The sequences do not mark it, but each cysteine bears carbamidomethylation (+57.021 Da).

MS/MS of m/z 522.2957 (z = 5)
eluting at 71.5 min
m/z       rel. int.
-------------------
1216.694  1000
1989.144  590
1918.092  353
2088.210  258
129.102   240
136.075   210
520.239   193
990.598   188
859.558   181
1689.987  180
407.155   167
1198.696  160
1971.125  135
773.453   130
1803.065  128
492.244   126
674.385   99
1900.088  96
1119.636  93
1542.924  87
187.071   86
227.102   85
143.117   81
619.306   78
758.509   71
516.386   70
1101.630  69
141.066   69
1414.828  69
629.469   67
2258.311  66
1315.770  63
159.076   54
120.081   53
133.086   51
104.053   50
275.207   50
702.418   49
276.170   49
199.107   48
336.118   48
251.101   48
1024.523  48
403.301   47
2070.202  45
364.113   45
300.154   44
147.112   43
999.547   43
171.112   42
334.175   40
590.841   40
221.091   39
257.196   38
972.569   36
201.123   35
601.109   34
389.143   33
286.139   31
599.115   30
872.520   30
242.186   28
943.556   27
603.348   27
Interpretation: ADYGIVADLFKVVPEMTEILKKK
Probability: 99%
Formula: C121H199N27O34S
Calculated monoisotopic mass: 2606.4393 Da
Intensity explained: 85%
Backbone bonds with an ion: 21 of 22
Protein's organism: Homo sapiens
Observed mass: 2606.442 Da
Residues whose order the peaks leave open: A1-D2
Peak labels: 147.112 -> y1 | 275.207 -> y2 | 403.301 -> y3 | 516.386 -> y4 | 629.469 -> y5 | 758.509 -> y6 | 859.558 -> y7 | 990.598 -> y8 | 1119.636 -> y9 | 1216.694 -> y10 | 1315.770 -> y11 | 1414.828 -> y12 | 1542.924 -> y13 | 1689.987 -> y14 | 1803.065 -> y15 | 1918.092 -> y16 | 1989.144 -> y17 | 2088.210 -> y18 | 2258.311 -> y20 | 187.071 -> b2 | 407.155 -> b4 | 520.239 -> b5 | 619.306 -> b6 | 129.102 -> y1-H2O | 257.196 -> y2-H2O | 1101.630 -> y9-H2O | 1900.088 -> y16-H2O | 1971.125 -> y17-H2O | 2070.202 -> y18-H2O | 389.143 -> b4-H2O | 159.076 -> a2 | 492.244 -> a5 | 143.117 -> GI-CO internal | 171.112 -> GI internal | 199.107 -> PE-CO internal | 221.091 -> YG internal | 227.102 -> PE internal | 242.186 -> LK internal | 276.170 -> FK internal | 286.139 -> VAD internal | 300.154 -> ADL internal | 334.175 -> YGI internal | 336.118 -> DYG internal | 104.053 -> Imm-M | 120.081 -> Imm-F | 136.075 -> Imm-Y

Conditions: Sample source (organism): Homo sapiens. Experimental condition: material: jejunum biopsy tissue; extract: peptides, guanidine HCl homogenate, acetonitrile precipitation, HLB solid phase extraction, reduced and alkylated. A protease was not used on the sample before the peptides were measured. The experiment used Q Exactive as its mass spectrometer.